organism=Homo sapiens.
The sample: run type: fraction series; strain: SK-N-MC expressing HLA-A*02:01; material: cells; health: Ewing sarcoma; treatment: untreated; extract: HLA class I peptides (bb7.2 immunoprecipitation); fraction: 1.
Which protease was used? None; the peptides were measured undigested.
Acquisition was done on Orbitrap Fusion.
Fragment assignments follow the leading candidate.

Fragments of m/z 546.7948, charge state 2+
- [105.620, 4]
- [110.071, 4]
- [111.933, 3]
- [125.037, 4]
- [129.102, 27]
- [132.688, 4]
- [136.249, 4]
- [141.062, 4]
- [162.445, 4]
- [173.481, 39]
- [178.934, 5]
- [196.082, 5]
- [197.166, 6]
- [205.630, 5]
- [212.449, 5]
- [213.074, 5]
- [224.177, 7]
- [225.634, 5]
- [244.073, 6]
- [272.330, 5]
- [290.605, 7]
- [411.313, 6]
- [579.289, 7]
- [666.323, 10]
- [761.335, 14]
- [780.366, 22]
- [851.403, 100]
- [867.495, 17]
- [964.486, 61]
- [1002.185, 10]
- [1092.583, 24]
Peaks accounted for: {"y8": 851.403, "y9": 964.486, "parent": 1092.583, "y7": 780.366, "y6": 666.323, "y5": 579.289, "b2-H2O": 224.177}
Best hit: KLANSGFREA (99%)
Modifications: none; Calculated monoisotopic mass: 1091.5724 Da; Precursor error: +2.5 ppm; Explained intensity: 54%; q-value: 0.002; Source protein: Transcription factor MafB (MAFB, Q9Y5Q3); Residues: 300-309; Order not shown by the fragments: G6-A10